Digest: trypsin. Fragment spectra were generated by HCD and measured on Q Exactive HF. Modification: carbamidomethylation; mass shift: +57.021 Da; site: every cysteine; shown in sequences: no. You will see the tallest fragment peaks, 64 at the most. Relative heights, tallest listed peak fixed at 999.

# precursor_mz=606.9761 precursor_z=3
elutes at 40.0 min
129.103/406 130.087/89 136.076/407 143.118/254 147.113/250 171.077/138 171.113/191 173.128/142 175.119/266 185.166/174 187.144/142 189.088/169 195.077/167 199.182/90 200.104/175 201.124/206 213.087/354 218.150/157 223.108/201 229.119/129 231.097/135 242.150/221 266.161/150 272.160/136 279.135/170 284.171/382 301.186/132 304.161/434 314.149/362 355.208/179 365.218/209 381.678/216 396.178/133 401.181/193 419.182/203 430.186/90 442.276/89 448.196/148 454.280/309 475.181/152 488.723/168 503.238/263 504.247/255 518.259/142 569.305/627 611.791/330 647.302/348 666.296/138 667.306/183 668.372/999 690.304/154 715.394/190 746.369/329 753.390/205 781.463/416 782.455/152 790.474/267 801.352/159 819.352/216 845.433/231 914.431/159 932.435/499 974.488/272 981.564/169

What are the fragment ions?
175.119: y(1) +R
304.161: y(2) +E
419.182: y(3) +D
518.259: y(4) +V
647.302: y(5) +E
746.369: y(6) +V
845.433: b(7)
974.488: b(8) +E
401.181: y(3)-H2O
136.076: immonium Y

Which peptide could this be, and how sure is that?
KPDVLYEEVVEVDER
Reliability: 99%
Next best: none in contention

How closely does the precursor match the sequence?
The m/z should be 606.9755 in theory, so the error is +1.0 ppm.

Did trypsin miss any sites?
Missed cleavages: none.

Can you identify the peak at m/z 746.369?
m/z 746.369 is due to y(6), that is, the last 6 residues (VEVDER), charge 1+.

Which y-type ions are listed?
y1, y2, y3, y4, y5 and y6.